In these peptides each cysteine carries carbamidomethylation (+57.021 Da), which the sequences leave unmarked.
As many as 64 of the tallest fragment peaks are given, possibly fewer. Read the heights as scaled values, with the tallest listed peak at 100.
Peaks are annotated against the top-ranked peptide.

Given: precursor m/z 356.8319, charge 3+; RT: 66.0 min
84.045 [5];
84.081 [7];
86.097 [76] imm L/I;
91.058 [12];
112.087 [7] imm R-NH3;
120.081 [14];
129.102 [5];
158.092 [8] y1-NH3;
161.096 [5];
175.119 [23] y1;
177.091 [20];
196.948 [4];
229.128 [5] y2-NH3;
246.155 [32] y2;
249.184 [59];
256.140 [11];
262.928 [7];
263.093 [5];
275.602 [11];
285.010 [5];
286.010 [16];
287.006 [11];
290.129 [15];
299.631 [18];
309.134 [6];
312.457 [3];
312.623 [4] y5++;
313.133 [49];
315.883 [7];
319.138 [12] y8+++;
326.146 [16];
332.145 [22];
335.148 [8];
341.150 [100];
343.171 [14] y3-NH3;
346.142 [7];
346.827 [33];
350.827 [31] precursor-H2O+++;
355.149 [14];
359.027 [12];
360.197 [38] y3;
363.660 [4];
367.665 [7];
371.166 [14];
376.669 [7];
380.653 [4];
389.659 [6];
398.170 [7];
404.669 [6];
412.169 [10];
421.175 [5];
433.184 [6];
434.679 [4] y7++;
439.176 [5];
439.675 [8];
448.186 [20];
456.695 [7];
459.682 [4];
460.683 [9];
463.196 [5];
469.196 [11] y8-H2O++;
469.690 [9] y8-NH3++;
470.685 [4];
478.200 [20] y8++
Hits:
#1 LSLMPENAR plus a calcium ion in place of two protons (+37.947 Da), site not determined, 0.90
Source protein: Stage IV sporulation protein A (BATR1942_09270, A0ABM5LYL6)
Organism: Bacillus atrophaeus

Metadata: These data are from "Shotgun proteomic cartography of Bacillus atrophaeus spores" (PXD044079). Sample from Bacillus atrophaeus ATCC 9372. Sample conditions: strain: ATCC 9372; material: spores; extract: SDS-PAGE single band, trypsin digest. The proteins underwent trypsin digestion. Instrument = Q Exactive HF.